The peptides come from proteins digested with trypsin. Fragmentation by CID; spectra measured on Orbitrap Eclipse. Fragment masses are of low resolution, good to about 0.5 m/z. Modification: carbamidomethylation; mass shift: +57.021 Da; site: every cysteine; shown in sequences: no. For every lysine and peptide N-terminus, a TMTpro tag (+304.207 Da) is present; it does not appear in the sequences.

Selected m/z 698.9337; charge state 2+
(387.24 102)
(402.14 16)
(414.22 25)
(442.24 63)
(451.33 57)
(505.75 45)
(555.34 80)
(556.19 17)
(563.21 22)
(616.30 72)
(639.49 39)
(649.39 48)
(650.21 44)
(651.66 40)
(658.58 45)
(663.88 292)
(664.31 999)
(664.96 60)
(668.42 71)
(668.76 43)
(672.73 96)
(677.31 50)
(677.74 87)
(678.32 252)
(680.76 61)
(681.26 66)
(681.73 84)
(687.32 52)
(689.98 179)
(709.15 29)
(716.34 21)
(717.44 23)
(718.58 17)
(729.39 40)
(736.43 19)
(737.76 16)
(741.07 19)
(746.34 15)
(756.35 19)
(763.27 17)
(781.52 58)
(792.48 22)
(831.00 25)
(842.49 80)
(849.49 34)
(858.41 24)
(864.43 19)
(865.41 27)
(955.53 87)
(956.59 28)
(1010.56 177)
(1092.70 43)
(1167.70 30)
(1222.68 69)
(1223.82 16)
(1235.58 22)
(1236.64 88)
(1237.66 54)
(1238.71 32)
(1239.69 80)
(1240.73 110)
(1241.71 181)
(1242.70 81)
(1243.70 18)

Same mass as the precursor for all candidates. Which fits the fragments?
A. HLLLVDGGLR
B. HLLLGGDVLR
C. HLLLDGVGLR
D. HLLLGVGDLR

Answer B: HLLLGGDVLR.

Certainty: 0.99
Annotated peaks: y3 at 387.24; a1 at 414.22; b1 at 442.24; b2 at 555.34; b2 isotope at 556.19; y6 at 616.30; b3 at 668.42; parent-H2O²⁺ at 689.98; y7 at 729.39; b4 at 781.52; y8 at 842.49; y9 at 955.53; y9 isotope at 956.59; b7 at 1010.56; b9 at 1222.68; b9 isotope at 1223.82